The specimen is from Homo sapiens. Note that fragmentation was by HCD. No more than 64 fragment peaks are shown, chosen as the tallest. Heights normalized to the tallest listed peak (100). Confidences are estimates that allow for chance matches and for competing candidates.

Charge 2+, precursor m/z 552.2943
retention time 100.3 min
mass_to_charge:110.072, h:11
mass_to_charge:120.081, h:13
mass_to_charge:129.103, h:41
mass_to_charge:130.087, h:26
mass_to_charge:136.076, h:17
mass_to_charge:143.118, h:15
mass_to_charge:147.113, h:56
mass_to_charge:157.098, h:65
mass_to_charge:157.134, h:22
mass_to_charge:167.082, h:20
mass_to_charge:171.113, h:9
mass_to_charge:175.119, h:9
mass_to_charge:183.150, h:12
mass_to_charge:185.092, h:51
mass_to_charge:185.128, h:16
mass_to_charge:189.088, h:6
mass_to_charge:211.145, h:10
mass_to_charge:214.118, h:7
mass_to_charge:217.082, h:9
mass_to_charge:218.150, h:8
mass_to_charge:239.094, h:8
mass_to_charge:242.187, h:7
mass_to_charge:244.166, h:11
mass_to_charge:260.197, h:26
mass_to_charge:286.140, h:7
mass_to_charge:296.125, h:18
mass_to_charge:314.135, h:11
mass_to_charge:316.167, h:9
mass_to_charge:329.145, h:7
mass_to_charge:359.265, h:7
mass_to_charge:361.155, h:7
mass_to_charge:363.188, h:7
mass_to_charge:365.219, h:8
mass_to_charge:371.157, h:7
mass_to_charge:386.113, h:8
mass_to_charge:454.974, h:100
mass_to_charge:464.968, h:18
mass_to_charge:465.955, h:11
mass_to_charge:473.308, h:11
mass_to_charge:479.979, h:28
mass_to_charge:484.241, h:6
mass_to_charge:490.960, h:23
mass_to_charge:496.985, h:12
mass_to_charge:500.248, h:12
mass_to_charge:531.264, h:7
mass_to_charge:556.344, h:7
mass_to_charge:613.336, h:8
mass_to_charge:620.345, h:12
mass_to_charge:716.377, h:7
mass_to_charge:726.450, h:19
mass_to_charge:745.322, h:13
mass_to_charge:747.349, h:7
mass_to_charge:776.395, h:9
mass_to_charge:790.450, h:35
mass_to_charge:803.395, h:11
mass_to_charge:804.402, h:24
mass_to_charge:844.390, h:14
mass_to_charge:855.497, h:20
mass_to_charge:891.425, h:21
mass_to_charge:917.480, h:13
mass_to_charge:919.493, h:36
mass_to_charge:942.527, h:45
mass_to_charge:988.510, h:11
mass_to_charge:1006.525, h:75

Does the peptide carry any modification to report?
Yes. To report: oxidation on M6.

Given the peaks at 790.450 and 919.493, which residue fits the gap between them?
Spacing 129.043 -> glutamate (E), residue mass 129.043.

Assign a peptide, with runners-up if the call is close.
  PSEGLM[+15.9949]NVLK (prob. 99%)

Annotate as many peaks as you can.
129.103 is y1-H2O | 130.087 is y1-NH3 | 143.118 is GL-CO internal | 147.113 is y1 | 157.098 is a2 | 167.082 is b2-H2O | 171.113 is GL internal | 185.092 is b2 | 189.088 is SE-CO internal | 214.118 is NV internal | 217.082 is SE internal | 242.187 is y2-H2O | 260.197 is y2 | 286.140 is a3 | 296.125 is b3-H2O | 314.135 is b3 | 359.265 is y3 | 361.155 is M[+15.9949]NV internal | 371.157 is b4 | 473.308 is y4 | 484.241 is b5 | 556.344 is y5-CH4SO | 620.345 is y5 | 726.450 is y7-CH4SO | 745.322 is b7 | 790.450 is y7 | 844.390 is b8 | 855.497 is y8-CH4SO | 919.493 is y8 | 942.527 is y9-CH4SO | 988.510 is y9-H2O | 1006.525 is y9

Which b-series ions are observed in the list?
b2, b3, b4, b5, b7 and b8.

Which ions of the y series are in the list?
y1, y2, y3, y4, y5, y7, y8 and y9.

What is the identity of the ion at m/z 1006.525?
What appears at m/z 1006.525 is y9, namely the last 9 residues (SEGLMNVLK), charge 1+.

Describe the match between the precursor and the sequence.
That is an error of +4.3 ppm, since the calculated m/z is 552.2919.